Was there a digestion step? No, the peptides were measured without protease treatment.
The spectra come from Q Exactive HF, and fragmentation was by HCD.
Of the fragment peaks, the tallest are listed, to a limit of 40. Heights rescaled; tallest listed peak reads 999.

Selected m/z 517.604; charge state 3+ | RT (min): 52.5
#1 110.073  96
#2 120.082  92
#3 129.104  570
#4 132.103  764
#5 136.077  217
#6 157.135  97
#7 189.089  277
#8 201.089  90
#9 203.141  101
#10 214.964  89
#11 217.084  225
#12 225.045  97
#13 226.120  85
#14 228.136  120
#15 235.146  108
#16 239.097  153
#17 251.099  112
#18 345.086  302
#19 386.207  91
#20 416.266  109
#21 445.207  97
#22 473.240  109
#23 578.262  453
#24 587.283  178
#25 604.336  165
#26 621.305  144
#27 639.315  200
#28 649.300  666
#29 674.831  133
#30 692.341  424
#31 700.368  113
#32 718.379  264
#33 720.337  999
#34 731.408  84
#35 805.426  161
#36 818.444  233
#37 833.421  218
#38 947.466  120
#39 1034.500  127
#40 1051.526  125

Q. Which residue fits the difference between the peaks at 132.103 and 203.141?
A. Subtraction gives 71.038, which matches the residue mass of alanine (A) (71.037).

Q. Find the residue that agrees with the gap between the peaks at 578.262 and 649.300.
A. The interval measures 71.038 and matches alanine (A), residue mass 71.037.

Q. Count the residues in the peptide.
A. Length: 14 residues.

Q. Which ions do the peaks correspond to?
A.
| m/z | ion |
|---|---|
| 132.103 | y1 +L |
| 203.141 | y2 +A |
| 604.336 | y6 |
| 718.379 | y7 +N |
| 578.262 | b4 |
| 649.300 | b5 +A |
| 720.337 | b6 +A |
| 833.421 | b7 +L |
| 947.466 | b8 +N |
| 1034.500 | b9 +S |
| 639.315 | b11^2 +KD |
| 674.831 | b12^2 +A |
| 700.368 | y7-H2O |
| 621.305 | a5 |
| 692.341 | a6 |
| 805.426 | a7 |
| 201.089 | internal-EA |
| 228.136 | internal-LN |
| 386.207 | internal-ALNS |
| 445.207 | internal-NSKD |
| 136.077 | immonium Y |

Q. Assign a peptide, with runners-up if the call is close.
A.
* REYEAALNSKDAAL, 99%

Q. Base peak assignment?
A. The peak at m/z 720.337 is b6: the first 6 residues (REYEAA), charge 1+.

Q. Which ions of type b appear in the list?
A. b4, b5, b6, b7, b8, b9, b11 and b12.